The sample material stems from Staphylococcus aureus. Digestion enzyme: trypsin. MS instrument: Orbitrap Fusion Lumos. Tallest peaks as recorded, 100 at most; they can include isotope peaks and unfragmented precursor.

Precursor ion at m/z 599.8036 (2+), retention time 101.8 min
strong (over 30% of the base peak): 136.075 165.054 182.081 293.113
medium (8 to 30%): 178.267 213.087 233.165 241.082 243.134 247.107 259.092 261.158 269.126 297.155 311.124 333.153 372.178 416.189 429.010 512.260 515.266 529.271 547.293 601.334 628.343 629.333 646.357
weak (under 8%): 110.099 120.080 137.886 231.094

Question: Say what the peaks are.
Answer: 120.080 [imm F], 136.075 [imm Y], 182.081 [y1], 233.165 [a2], 241.082 [int(EE-H2O)], 243.134 [int(IE)], 259.092 [int(EE)], 261.158 [b2], 293.113 [y2-H2O], 311.124 [y2], 333.153 [int(FAN)], 372.178 [int(IEE)], 529.271 [b5-H2O], 547.293 [b5], 628.343 [b6-H2O], 629.333 [b6-NH3], 646.357 [b6]

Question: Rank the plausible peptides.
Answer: LFANTVIEEY, probability 99%

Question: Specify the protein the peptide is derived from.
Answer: Phosphoribosylformylglycinamidine synthase subunit PurS (purS, A0A8G2HZG4), residues 66 to 75; it is shared, with other genes numbering 2.

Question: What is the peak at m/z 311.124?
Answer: The identity of the m/z 311.124 peak is y2: the last 2 residues (EY), charge 1+.

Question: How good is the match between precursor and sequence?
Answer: Computed m/z 599.8032, giving +0.7 ppm error.